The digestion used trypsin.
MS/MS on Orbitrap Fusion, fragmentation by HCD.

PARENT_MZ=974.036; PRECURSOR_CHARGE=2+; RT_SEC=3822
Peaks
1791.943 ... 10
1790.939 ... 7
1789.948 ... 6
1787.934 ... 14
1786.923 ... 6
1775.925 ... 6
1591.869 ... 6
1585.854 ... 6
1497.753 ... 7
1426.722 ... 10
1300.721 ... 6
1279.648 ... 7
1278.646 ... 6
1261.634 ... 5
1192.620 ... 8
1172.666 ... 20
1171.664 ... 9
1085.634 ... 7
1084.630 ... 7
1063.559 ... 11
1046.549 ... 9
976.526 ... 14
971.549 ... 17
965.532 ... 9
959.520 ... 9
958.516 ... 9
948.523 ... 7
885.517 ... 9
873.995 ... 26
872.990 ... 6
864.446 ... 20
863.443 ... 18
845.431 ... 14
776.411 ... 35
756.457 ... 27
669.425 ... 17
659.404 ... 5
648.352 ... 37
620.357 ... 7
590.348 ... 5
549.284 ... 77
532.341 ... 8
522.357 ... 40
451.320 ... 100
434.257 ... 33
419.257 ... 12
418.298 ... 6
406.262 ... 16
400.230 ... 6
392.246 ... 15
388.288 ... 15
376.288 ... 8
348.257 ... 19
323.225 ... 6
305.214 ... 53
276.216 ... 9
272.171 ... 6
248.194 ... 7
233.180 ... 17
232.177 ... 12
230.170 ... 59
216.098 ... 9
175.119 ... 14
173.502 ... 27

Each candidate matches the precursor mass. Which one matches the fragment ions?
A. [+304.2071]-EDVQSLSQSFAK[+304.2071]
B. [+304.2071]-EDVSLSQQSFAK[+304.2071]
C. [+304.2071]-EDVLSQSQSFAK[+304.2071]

A, peptide [+304.2071]-EDVQSLSQSFAK[+304.2071].

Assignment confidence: confident
Assignments: {"y1": 451.320, "y2": 522.357, "y3": 669.425, "y4": 756.457, "y6": 971.549, "y7": 1084.630, "y8": 1171.664, "b1": 434.257, "b2": 549.284, "b3": 648.352, "b4": 776.411, "b5": 863.443, "b6": 976.526, "b7": 1063.559, "b9": 1278.646, "b5-18": 845.431, "b6-18": 958.516, "b9-17": 1261.634, "a1": 406.262, "a3": 620.357, "parent-17^2": 965.532, "int. QS": 216.098, "intact tag": 305.214, "b6-18 M+1": 959.520, "y7 M+1": 1085.634, "b9 M+1": 1279.648}